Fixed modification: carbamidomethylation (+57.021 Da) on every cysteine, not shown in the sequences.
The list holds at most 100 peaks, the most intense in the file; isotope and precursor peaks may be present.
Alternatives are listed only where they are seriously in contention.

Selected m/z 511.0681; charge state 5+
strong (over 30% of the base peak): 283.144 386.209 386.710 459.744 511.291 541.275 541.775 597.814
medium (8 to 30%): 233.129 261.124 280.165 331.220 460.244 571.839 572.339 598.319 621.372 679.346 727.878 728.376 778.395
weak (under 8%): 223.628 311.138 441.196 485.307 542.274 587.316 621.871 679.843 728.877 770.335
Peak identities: y(2) +RR 331.220 | y(3)²⁺ +D 223.628 | y(6)²⁺ +PID 386.209 | y(7)²⁺ +F 459.744 | y(8)²⁺ +Y 541.275 | y(11)²⁺ +PYI 727.878 | y(12)²⁺ +T 778.395 | b(5) 587.316 | b(10)²⁺ 597.814 | b(11)²⁺ +Y 679.346 | internal-PY-CO 233.129 | internal-PY 261.124 | internal-FY-CO 283.144 | internal-FY 311.138 | internal-PIDD 441.196 | y(6)²⁺ iso1 386.710 | y(7)²⁺ iso1 460.244 | y(8)²⁺ iso1 541.775 | y(8)²⁺ iso2 542.274 | b(10)²⁺ iso1 598.319 | b(11)²⁺ iso1 679.843 | y(11)²⁺ iso1 728.376 | y(11)²⁺ iso2 728.877
Peptide candidates:
1. VKDFPVFYTPYIYFPIDDRR (prob. 99%)
Mods: none | Calculated monoisotopic mass: 2550.2947 Da | Matched intensity: 76% | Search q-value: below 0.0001 | Protein: LPS-assembly protein LptD (lptD, A5VXJ8) | Location: 294-313 | Order taken from the database: V1-P5, V6-Y8, P15-D17

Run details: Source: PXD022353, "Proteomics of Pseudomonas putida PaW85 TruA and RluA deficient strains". Sample origin: Pseudomonas putida KT2440. Recorded for this sample: strain: PaW85 (KT2440 isogenic); material: whole cells; genotype: wild type; medium: M9 glucose + casamino acids; time: mid-log phase. The protein sample was treated with trypsin for digestion. Data were collected on LTQ Orbitrap XL.